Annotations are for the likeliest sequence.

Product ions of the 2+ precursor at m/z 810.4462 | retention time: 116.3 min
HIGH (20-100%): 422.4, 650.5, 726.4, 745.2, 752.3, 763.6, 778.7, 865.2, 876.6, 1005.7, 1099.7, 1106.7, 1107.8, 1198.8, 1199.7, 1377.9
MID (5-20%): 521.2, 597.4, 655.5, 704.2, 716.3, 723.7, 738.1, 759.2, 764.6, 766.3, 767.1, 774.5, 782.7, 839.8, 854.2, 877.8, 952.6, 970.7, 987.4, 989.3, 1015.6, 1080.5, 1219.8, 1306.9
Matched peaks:
ion	m/z
y(3) +FQK	422.4
y(5) +EV	650.5
y(6) +I	763.6
y(7) +I	876.6
y(8) +E	1005.7
y(9) +T	1106.7
y(10) +I	1219.8
y(11) +S	1306.9
y(12) +A	1377.9
b(9)	970.7
b(10) +E	1099.7
b(11) +V	1198.8
b(6)-18	597.4
b(7)-18	726.4
b(9)-18	952.6
y(6) iso1	764.6
y(7) iso1	877.8
y(9) iso1	1107.8
Sequence: EIASITEIIEVFQK
Conf.: 99%
Modified residues: none; Formula: C74H122N16O24; Calculated mass: 1618.8818 Da; Precursor error: -2.4 ppm; Bond coverage: 10 of 13; Protein's organism: Mesomycoplasma hyopneumoniae

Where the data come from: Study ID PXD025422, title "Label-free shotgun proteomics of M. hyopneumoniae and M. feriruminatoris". Organisms in this study: Mesomycoplasma hyopneumoniae 232 and Mycoplasma feriruminatoris. Washed cell pellets lysed in urea or SDS (FASP) buffer, reduced, alkylated, digested with Lys-C then trypsin, C18 desalted; nanoLC C18 120 min gradient on LTQ-Orbitrap Velos Pro, positive DDA top-20 CID. Conditions of this sample: strain: 232; material: cells; medium: Hayflick medium without glucose with 0.5% sodium pyruvate; time: 48 h growth. Protease used: trypsin. Instrument and fragmentation method: LTQ Orbitrap Velos, CID. Fragment m/z values are accurate only to about 0.5.